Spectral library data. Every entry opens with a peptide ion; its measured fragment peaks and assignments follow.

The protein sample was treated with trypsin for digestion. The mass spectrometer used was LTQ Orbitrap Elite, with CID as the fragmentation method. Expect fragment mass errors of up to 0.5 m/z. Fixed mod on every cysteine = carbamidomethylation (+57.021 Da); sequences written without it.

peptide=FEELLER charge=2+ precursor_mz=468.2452
166.10 47
168.13 101
175.22 50 y(1)
184.21 47
186.10 131
233.16 78
234.22 95
249.19 424 a(2)
250.22 46
261.22 36
277.23 490 b(2)
278.21 50
302.26 39
304.23 89 y(2)
317.66 40
378.22 40 a(3)
385.45 40
396.32 36
406.15 223 b(3)
417.23 268 y(3)
418.25 71 y(3) 13C
429.54 38
432.41 66
437.68 47
439.41 35
519.40 70 b(4)
530.32 316 y(4)
531.34 92 y(4) 13C
563.25 42
575.70 38
580.10 43
632.42 34 b(5)
641.47 100 y(5)-H2O
659.38 999 y(5)
660.42 327 y(5) 13C
676.47 88
686.55 34
751.17 35
788.54 78 y(6)
789.54 48 y(6) 13C
Probability correct: 99%

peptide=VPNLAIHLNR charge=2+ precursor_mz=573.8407
212.14 78
289.17 41 y(2)
293.19 38 b(3)-H2O
294.23 15
299.22 25
311.26 40 b(3)
325.17 107
362.23 15
379.30 31
396.20 113 a(4)
402.32 68 y(3)
418.78 41 y(7)^2+
423.59 14
424.24 62 b(4)
458.93 19
467.28 41 a(5)
475.78 92 y(8)^2+
478.34 27 b(5)-NH3
481.06 31
492.33 16
495.30 66 b(5)
509.44 41
515.77 109
524.35 999 y(9)^2+
529.49 14
538.42 14
539.33 361 y(4)
591.47 14
608.36 48 b(6)
652.41 325 y(5)
706.61 16
723.43 389 y(6)
745.45 40 b(7)
836.51 153 y(7)
837.49 14 y(7) 13C
858.66 28 b(8)
933.43 27
950.62 156 y(8)
972.72 22 b(9)
1047.63 25 y(9)
Probability correct: 99%

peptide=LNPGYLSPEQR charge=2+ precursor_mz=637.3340
228.06 18
303.20 22 y(2)
318.21 12
365.26 11 b(4)-NH3
431.32 17
514.88 33 y(9)-H2O^2+
518.37 11
523.79 999 y(9)^2+
528.25 36 b(5)-NH3
529.32 76 y(4)
545.32 38 b(5)
580.82 24 y(10)^2+
641.26 32 b(6)-NH3
658.36 31 b(6)
728.43 27 b(7)-NH3
729.46 103 y(6)
745.46 16 b(7)
892.50 24 y(7)
949.51 18 y(8)
1046.62 103 y(9)
Probability correct: 99%

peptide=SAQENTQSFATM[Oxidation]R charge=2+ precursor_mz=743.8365
258.19 75
359.33 93
416.24 111 b(4)
423.27 353 y(3)
430.29 182
494.27 491 y(4)
495.33 84 y(4) 13C
596.32 71
613.26 101 b(6)-H2O
614.35 132 b(6)-NH3
631.34 82 b(6)
638.56 82
641.34 382 y(5)
642.48 82 y(5) 13C
647.25 307
648.03 137
656.05 530 y(11)-H2O^2+
664.50 999
665.38 340
703.12 195
710.45 71 y(6)-H2O
711.73 83
828.32 76 b(8)-H2O
829.49 101
856.47 328 y(7)
857.46 126 y(7) 13C
957.49 372 y(8)
958.49 159 y(8) 13C
975.45 95 b(9)-H2O
976.45 89
993.42 78 b(9)
1046.62 82
1047.57 72
1053.68 84
1054.53 135 y(9)-NH3
1071.53 285 y(9)
1072.58 130 y(9) 13C
1183.57 92 y(10)-NH3
1200.65 160 y(10)
1201.70 121 y(10) 13C
Probability correct: 99%